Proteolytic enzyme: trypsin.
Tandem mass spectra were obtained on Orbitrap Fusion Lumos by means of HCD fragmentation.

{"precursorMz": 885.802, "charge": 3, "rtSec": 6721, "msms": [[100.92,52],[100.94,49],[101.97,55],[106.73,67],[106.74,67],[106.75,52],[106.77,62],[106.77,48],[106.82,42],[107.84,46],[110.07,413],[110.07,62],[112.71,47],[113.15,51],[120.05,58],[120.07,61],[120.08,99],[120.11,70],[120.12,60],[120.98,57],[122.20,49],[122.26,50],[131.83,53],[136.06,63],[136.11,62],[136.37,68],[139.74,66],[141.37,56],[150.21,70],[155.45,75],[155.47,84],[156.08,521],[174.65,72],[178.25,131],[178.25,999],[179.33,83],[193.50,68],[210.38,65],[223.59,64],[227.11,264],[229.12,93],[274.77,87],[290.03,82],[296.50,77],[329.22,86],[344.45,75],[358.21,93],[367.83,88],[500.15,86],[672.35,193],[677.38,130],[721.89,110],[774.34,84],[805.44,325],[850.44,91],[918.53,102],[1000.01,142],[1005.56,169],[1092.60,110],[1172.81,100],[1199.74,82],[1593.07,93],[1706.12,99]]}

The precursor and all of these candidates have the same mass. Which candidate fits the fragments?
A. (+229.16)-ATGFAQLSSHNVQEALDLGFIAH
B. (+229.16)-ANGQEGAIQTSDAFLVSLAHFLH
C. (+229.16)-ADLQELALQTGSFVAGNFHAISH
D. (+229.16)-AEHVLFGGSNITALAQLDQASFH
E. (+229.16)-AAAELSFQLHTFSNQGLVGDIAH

It is A, (+229.16)-ATGFAQLSSHNVQEALDLGFIAH.

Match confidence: confident, 99%
Ion assignments:
110.07 → Imm-H
120.08 → Imm-F
156.08 → y1
227.11 → y2
672.35 → b11++
677.38 → b5
721.89 → b12++
805.44 → b6
850.44 → b14++
918.53 → b7
1000.01 → b17++
1005.56 → b8
1092.60 → b9